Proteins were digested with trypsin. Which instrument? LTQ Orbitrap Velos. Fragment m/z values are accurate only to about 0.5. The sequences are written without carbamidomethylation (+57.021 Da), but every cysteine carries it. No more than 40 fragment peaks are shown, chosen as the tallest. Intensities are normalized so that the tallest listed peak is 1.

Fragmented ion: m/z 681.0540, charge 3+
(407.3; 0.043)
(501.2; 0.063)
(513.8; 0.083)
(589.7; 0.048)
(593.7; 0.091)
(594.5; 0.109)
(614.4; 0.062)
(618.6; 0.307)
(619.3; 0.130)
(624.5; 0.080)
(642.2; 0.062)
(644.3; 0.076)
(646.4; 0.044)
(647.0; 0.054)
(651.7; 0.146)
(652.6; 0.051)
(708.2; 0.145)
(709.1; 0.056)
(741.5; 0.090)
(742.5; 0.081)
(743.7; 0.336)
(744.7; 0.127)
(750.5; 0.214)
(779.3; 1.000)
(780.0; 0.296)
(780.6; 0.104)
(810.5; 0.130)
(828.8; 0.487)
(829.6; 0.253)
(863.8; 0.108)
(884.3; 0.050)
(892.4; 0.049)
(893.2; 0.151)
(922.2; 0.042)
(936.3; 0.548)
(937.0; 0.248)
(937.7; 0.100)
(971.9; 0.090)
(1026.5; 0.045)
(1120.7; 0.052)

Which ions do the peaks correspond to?
b11++ or y15-H2O+++ = 513.8; y11++ = 593.7; y18-H2O+++ = 618.6; y18+++ = 624.5; y6 = 644.3; y12++ = 651.7; y13++ = 708.2; y7 = 741.5; y14++ = 743.7; y15++ = 779.3; y16++ = 828.8; y17++ = 892.4; y18++ = 936.3; y19++ = 971.9

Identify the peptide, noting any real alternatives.
VASQVAALDLGFKPGVEAIR [0.99]

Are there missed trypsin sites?
Zero missed sites.